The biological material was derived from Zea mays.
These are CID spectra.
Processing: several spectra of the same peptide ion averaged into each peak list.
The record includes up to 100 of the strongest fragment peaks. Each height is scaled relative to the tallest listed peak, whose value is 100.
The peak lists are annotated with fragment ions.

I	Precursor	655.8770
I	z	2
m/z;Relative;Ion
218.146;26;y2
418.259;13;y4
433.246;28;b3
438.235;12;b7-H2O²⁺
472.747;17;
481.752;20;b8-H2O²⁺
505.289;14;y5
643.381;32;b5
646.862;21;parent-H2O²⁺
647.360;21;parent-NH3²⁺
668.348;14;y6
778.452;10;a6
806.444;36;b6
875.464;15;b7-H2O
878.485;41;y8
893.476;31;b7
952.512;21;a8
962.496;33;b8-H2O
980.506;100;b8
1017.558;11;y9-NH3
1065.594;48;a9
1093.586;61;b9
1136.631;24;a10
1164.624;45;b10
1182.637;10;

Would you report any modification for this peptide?
No, nothing to report.

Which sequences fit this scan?
YLRPLYSSLAK (99%)

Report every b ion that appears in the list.
b3, b5, b6, b7, b8, b9 and b10.

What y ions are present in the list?
y2, y4, y5, y6 and y8.

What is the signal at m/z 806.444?
The peak at m/z 806.444 is assigned to b6, which represents the first 6 residues (YLRPLY), charge 1+.

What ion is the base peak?
The ion b8 accounts for m/z 980.506: the first 8 residues (YLRPLYSS), charge 1+.